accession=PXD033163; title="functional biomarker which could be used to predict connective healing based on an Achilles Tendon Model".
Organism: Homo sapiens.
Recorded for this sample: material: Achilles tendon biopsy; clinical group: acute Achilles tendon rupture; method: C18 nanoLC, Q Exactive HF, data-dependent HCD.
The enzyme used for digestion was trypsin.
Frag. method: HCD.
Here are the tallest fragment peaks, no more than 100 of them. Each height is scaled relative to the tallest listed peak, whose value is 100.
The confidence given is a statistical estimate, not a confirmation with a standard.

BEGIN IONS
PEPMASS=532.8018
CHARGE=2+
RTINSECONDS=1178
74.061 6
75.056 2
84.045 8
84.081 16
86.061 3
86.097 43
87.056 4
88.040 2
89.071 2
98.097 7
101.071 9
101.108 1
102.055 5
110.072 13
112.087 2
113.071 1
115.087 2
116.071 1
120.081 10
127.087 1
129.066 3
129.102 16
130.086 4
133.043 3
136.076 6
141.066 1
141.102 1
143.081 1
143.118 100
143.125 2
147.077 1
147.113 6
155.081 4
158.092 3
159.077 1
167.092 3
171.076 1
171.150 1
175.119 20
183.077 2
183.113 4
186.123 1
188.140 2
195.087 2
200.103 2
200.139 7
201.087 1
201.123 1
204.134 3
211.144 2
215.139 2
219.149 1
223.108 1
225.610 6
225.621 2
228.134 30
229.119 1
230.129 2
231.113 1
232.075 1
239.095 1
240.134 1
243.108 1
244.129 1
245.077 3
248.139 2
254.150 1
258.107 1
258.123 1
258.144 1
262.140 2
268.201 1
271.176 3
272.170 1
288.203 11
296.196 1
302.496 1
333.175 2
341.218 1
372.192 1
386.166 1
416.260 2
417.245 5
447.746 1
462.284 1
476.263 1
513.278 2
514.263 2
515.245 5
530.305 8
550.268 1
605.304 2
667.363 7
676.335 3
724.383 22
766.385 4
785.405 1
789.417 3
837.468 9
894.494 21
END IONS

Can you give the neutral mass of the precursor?
Subtract 1.00728 from the m/z and multiply the result by 2: 1063.589 Da.

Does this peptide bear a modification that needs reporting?
Yes; carbamidomethylation on the N-terminus.

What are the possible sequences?
(cam)-LGLGHNQIR, probability 85% or another sequence or form, probability 15%

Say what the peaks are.
84.045 (imm(Q-NH3)) | 86.097 (imm(L/I)) | 87.056 (imm(N)) | 101.071 (imm(Q)) | 110.072 (imm(H)) | 112.087 (imm(R-NH3)) | 143.118 (a1) | 158.092 (y1-NH3) | 167.092 (internal-GH-CO) | 175.119 (y1) | 195.087 (internal-GH) | 200.139 (a2) | 228.134 (b2) | 243.108 (internal-NQ) | 271.176 (y2-NH3) | 288.203 (y2) | 341.218 (b3) | 416.260 (y3) | 447.746 (y8++) | 513.278 (y4-NH3) | 530.305 (y4) | 667.363 (y5) | 724.383 (y6) | 837.468 (y7) | 894.494 (y8)

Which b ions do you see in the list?
b2 and b3.

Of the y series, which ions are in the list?
y1, y2, y3, y4, y5, y6, y7 and y8.

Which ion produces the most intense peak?
m/z: 143.118 | Ion: a1 | Description: the first residue (L), charge 1+, minus CO

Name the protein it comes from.
Biglycan (BGN, P21810), residues 258 to 266.